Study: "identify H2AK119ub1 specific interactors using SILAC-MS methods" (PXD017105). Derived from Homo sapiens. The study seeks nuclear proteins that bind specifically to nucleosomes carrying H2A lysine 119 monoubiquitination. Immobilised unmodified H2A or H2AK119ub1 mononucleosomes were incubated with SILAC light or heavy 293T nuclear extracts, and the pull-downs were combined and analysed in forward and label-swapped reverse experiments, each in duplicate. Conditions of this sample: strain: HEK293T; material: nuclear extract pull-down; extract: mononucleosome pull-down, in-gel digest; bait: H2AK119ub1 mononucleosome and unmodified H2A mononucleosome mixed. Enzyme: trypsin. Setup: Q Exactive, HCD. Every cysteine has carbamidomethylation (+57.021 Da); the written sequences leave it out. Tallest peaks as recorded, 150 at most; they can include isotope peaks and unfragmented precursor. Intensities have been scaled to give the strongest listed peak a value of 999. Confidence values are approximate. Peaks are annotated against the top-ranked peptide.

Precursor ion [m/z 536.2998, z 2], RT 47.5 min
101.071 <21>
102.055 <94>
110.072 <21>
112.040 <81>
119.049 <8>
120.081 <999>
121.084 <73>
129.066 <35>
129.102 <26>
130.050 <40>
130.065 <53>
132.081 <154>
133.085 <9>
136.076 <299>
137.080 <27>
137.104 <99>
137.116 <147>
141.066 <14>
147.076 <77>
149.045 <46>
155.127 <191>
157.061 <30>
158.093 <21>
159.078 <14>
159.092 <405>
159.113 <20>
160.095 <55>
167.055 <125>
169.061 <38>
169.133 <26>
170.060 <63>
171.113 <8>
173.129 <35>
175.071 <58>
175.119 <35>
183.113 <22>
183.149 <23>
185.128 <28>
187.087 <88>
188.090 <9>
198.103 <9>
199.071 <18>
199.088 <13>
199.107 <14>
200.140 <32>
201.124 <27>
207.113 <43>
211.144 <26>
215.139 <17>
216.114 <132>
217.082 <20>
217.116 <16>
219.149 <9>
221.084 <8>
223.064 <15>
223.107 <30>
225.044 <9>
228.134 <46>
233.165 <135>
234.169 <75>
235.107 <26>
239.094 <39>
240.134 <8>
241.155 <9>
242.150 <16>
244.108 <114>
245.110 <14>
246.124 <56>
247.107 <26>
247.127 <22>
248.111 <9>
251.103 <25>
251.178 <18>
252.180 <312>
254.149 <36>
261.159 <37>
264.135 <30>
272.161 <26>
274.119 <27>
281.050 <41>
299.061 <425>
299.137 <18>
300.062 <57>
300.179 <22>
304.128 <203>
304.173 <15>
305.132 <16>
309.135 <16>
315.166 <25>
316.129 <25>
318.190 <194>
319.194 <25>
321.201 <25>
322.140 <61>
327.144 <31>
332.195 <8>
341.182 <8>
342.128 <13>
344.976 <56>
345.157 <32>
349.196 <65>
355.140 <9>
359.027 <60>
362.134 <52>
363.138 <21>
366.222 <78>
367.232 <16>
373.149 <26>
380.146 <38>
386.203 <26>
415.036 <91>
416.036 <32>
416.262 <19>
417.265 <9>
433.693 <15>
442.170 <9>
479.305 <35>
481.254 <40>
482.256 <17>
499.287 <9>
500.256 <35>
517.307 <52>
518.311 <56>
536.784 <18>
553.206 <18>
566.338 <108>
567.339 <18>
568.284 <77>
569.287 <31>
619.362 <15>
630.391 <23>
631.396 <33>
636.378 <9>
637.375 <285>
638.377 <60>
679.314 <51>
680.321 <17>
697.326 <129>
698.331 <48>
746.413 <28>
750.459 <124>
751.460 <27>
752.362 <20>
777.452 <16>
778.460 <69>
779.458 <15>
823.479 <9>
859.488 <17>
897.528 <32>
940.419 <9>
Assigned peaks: 155.127 y1 +K[Label:13C(6)15N(2)] | 252.180 y2 +P | 366.222 y3 +N | 479.305 y4 +L | 566.338 y5 +S | 637.375 y6 +A | 750.459 y7 +L | 897.528 y8 +F | 175.071 b2 +SS | 322.140 b3 +F | 137.116 y1-H2O | 234.169 y2-H2O | 349.196 y3-NH3 | 619.362 y6-H2O | 157.061 b2-H2O | 304.128 b3-H2O | 147.076 a2 | 254.149 internal LAS-H2O | 272.161 internal LAS | 315.166 internal SLN | 332.195 internal FLA | 386.203 internal ASLN | 120.081 imm(F) | 121.084 imm(F) isotope | 305.132 b3-H2O isotope | 567.339 y5 isotope | 638.377 y6 isotope | 751.460 y7 isotope
Rank 1: SSFLASLNPK[Label:13C(6)15N(2)]
Reliability: very strong, 99%
Alternatives: -
Calculated monoisotopic mass: 1070.5852 Da | Mass error: -0.1 ppm | Backbone bonds with an ion: 8 of 9 | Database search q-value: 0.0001 | Taxon: Homo sapiens | Observed mass: 1070.585 Da